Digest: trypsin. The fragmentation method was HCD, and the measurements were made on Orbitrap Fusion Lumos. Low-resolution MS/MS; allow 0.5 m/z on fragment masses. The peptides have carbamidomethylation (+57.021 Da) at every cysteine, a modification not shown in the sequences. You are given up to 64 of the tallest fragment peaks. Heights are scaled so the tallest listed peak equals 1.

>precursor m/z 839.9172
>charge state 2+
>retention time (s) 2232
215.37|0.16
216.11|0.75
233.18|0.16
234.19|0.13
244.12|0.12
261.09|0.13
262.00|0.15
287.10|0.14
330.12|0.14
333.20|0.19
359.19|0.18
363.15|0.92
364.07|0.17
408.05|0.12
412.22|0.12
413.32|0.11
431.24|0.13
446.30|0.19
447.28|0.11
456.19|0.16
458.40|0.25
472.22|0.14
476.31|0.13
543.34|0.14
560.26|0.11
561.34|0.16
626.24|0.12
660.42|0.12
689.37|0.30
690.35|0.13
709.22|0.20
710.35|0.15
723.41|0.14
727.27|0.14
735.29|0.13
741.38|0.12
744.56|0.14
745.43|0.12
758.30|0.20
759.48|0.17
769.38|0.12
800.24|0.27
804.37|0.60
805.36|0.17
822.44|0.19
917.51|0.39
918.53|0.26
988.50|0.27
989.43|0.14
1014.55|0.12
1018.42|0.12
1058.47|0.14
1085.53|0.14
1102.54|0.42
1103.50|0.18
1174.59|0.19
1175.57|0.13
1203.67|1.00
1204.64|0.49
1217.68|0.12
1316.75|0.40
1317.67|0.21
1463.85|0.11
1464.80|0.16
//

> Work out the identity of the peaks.
333.20: y_3 +ADK | 446.30: y_4 +I | 561.34: y_5 +D | 689.37: y_6 +Q | 804.37: y_7 +D | 917.51: y_8 +I | 988.50: y_9 +A | 1102.54: y_10 +N | 1203.67: y_11 +T | 1316.75: y_12 +I | 1463.85: y_13 +F | 216.11: b_2 +TN | 363.15: b_3 +F | 476.31: b_4 +I | 244.12: y_2-H2O | 1085.53: y_10-NH3 | 560.26: b_5-NH3 | 364.07: b_3 isotope | 690.35: y_6 isotope | 805.36: y_7 isotope | 918.53: y_8 isotope | 989.43: y_9 isotope | 1103.50: y_10 isotope | 1204.64: y_11 isotope | 1317.67: y_12 isotope

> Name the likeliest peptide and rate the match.
TNFITNAIDQDIADK, very strong

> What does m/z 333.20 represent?
m/z 333.20 is due to y_3, that is, the last 3 residues (ADK), charge 1+.

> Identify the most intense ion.
For m/z 1203.67, the assignment is y_11: the last 11 residues (TNAIDQDIADK), charge 1+.

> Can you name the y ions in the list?
y3, y4, y5, y6, y7, y8, y9, y10, y11, y12 and y13.

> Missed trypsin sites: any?
None.